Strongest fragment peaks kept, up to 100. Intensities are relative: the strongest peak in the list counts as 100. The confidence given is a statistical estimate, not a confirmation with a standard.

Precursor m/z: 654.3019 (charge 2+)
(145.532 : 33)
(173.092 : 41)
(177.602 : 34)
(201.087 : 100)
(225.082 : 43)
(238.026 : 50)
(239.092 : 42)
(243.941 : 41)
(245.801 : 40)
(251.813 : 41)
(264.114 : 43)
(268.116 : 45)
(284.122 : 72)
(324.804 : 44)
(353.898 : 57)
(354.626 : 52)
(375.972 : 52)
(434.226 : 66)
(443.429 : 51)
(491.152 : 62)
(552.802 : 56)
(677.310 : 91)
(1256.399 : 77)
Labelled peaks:
201.087  b2
677.310  y6
284.122  b3-H2O
434.226  y4
173.092  a2
Proposed peptides:
  AETETVQDGTEK	90%
Modifications: none
Chemical formula: C52H86N14O25
Precursor mass error: +0.3 ppm
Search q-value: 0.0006
From protein: Lysine-rich coiled-coil protein 1 (Krcc1, Q99JT5)
Residues: 199-210
Measured neutral mass: 1306.589 Da
Order not shown by the fragments: A1-E2, T3-V6, Q7-D8, G9-K12

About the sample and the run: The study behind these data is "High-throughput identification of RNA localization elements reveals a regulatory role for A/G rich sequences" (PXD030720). Material from Mus musculus was analysed. Desthiobiotinylated in vitro transcribed RNA probes on streptavidin beads incubated with differentiated CAD or N2a cell lysate; eluates TCA-precipitated, microwave-assisted trypsin digestion; nanoAcquity UPLC with Q Exactive, HCD; MaxQuant label-free. Recorded for this sample: material: RNA pull-down eluate from differentiated neuronal cell lysate; extract: desthiobiotinylated RNA affinity purification. The protein sample was treated with trypsin for digestion. MS instrument: Q Exactive HF. Fragments with a clear isotope pattern were recalculated as singly charged ions.